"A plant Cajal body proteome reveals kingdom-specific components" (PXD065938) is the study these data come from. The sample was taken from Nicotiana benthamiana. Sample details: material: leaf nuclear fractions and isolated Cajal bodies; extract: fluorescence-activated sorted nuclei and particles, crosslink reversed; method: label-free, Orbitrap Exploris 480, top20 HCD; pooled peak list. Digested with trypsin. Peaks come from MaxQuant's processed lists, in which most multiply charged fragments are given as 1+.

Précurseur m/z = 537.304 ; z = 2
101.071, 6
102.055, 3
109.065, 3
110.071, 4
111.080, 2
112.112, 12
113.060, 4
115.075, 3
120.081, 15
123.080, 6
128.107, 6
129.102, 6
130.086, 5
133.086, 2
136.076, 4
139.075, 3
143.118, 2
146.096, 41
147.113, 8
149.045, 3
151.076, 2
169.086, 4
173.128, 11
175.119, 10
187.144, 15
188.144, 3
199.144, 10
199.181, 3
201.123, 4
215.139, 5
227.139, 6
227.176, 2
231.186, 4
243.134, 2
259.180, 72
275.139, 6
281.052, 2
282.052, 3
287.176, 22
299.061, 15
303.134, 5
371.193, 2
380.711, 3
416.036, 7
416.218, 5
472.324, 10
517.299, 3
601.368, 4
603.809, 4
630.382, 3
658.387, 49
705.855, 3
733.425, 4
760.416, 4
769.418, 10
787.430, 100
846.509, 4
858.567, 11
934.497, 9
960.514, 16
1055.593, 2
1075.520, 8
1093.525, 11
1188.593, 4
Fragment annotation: 175.12 -> y1 +R, 472.32 -> y4 +ALL, 601.37 -> y5 +E, 658.39 -> y6 +G, 787.43 -> y7 +E, 934.50 -> y8 +F, 287.18 -> b2 +[+26.0157]-IF, 416.22 -> b3 +E, 769.42 -> y7-H2O, 112.11 -> a1, 259.18 -> a2, 199.18 -> LL-CO internal, 227.18 -> LL internal, 371.19 -> GEAL internal, 102.06 -> imm. E, 120.08 -> imm. F
First choice: [+26.0157]-IFEGEALLR
Match confidence: 0.75
Close rivals: none of these, probability 0.25
Observed mass: 1072.593 Da